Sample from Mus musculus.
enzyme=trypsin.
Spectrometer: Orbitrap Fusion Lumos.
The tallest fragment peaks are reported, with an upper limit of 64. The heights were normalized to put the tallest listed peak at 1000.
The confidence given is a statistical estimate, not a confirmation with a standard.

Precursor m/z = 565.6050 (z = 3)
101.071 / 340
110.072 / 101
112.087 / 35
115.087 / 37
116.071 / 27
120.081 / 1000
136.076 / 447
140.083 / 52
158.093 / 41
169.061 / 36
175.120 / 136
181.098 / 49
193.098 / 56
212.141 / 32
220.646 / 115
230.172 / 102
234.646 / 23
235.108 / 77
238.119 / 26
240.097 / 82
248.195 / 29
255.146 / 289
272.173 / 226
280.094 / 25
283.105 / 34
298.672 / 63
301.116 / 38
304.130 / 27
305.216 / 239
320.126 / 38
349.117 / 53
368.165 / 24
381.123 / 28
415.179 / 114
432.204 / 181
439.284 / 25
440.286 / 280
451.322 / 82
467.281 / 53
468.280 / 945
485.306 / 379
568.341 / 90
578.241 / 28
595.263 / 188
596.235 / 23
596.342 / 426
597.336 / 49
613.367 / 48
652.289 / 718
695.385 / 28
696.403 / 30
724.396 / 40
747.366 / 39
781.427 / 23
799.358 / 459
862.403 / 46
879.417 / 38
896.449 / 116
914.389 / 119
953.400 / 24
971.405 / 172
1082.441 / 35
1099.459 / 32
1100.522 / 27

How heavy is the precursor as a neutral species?
1693.793 Da. Working: subtract the proton mass 1.00728 from the m/z, then multiply by 3.

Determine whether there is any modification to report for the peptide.
Yes, record a TMTpro tag on the N-terminus and carbamidomethylation on C9.

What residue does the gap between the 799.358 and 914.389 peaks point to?
That is a gap of 115.031, so it matches aspartate (D) (residue mass 115.027).

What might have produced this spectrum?
1) (+304.21)-YQQGDFGYC(+57.02)PR (prob. 0.99)

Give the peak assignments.
imm Q 101.07; imm R-17 112.09; imm F 120.08; imm Y 136.08; y1-17 158.09; y1 175.12; y2-17 255.15; y2 272.17; int. QGD 301.12; whole tag 305.22; int. GDF 320.13; int. FGY 368.17; int. GYC(+57.02) 381.12; y3-17 415.18; y3 432.20; a1 440.29; b1 468.28; a2 568.34; y4-17 578.24; y4 595.26; b2 596.34; y5 652.29; a3 696.40; b3 724.40; b4 781.43; y6 799.36; b5-17 879.42; b5 896.45; y7 914.39; y8-18 953.40; y8 971.41; y9-17 1082.44; y9 1099.46; b7 1100.52